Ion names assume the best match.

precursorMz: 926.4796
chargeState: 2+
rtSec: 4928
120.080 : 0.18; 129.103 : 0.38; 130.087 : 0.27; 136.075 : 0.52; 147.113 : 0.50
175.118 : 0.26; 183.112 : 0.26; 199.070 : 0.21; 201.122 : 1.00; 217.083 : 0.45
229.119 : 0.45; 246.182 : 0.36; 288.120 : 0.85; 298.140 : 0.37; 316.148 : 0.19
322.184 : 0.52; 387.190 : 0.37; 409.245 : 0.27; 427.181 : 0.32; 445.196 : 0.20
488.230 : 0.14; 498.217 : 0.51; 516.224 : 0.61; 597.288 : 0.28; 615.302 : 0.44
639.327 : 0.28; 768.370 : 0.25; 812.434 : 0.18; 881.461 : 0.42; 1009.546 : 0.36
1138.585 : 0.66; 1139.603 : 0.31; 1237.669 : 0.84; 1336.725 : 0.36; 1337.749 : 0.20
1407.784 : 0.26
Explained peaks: 147.11 [y(1)], 246.18 [y(2)], 409.25 [y(3)], 639.33 [y(5)], 768.37 [y(6)], 881.46 [y(7)], 1009.55 [y(8)], 1138.59 [y(9)], 1237.67 [y(10)], 1336.73 [y(11)], 1407.78 [y(12)], 812.43 [y(14)++], 229.12 [b(2)], 316.15 [b(3)], 445.20 [b(4)], 516.22 [b(5)], 615.30 [b(6)], 129.10 [y(1)-H2O], 130.09 [y(1)-NH3], 298.14 [b(3)-H2O], 427.18 [b(4)-H2O], 498.22 [b(5)-H2O], 597.29 [b(6)-H2O], 201.12 [a(2)], 199.07 [int SE-H2O], 217.08 [int SE], 288.12 [int SEA], 387.19 [int VSEA], 136.08 [immonium Y]
Rank 1: EVSEAVVEKLETEYVK
Match confidence: very high
Competing matches: none
PTMs: none | Monoisotopic mass: 1850.9513 Da | Precursor error: -3.6 ppm | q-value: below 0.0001 | Protein match: Heparan sulfate proteoglycan 2 (Hspg2, F1LTJ5) | Location: 110-125 | Protein's organism: Rattus norvegicus | Measured neutral mass: 1850.945 Da

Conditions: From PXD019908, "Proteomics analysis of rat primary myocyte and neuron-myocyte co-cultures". The sample is from Rattus norvegicus. Proteins were subjected to digestion with trypsin. The mass spectrometer used for acquisition was Q Exactive.